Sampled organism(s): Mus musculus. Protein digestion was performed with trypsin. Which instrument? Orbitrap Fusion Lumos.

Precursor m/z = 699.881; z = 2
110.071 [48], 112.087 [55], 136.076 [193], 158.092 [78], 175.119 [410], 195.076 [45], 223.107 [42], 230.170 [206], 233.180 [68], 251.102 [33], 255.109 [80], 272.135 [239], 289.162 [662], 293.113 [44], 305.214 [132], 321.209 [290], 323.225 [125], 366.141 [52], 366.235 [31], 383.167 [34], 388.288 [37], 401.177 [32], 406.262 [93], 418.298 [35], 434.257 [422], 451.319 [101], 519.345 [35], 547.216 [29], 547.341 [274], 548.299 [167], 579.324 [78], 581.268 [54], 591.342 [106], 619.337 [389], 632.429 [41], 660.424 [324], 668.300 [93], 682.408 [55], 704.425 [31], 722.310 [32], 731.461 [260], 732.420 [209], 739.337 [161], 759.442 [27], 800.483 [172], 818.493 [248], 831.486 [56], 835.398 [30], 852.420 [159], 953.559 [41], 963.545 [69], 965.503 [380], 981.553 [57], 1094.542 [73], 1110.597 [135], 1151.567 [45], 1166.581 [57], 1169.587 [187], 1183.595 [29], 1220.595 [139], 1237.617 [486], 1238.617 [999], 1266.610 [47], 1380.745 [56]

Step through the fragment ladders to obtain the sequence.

Precursor m/z = 699.881, charge = 2+, neutral mass = 1397.747 Da.

y ions in order from the C-terminus, measured from water plus a proton (19.018):
y1 175.119: +156.101 = R
y2 289.162: +114.043 = N
y4 581.268: +292.106 = a gap that may be E + Y (this step gives no order)
y5 668.300: +87.032 = S
y6 739.337: +71.037 = A
y7 852.420: +113.083 = L/I
y8 965.503: +113.083 = L/I
Whole peptide (MH+) minus the last y ion: 433.25 = E with the terminal +304.21

b fragments, read from the N-terminus, starting with one proton (1.007):
b1 434.257: +433.250 = E with the terminal +304.21
b2 547.341: +113.084 = L/I
b3 660.424: +113.083 = L/I
b4 731.461: +71.037 = A
b5 818.493: +87.032 = S
b6 981.553: +163.060 = Y
b7 1110.597: +129.044 = E
MH+ minus water minus the last b ion: 270.15 = a gap that may be N + R (this step gives no order)

The peptide comes out as (+304.21)-ELLASYENR, calculated mass 1397.748 Da. The masses do not tell L from I, so that choice is not read from the ladders.

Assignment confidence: high
Marked peaks: imm. R-NH3 112.09 | imm. Y 136.08 | y(1)-NH3+ 158.09 | y(1)+ 175.12 | internal SY-CO 223.11 | internal SY 251.10 | y(2)-NH3+ 272.14 | y(2)+ 289.16 | internal YE 293.11 | cleaved tag 305.21 | y(3)-NH3+ 401.18 | a(1)+ 406.26 | b(1)+ 434.26 | a(2)+ 519.35 | b(2)+ 547.34 | y(4)+ 581.27 | a(3)+ 632.43 | b(3)+ 660.42 | y(5)+ 668.30 | y(6)-NH3+ 722.31 | b(4)+ 731.46 | y(6)+ 739.34 | b(5)-H2O+ 800.48 | b(5)+ 818.49 | y(7)-NH3+ 835.40 | y(7)+ 852.42 | a(6)+ 953.56 | b(6)-H2O+ 963.55 | y(8)+ 965.50 | b(6)+ 981.55 | b(7)+ 1110.60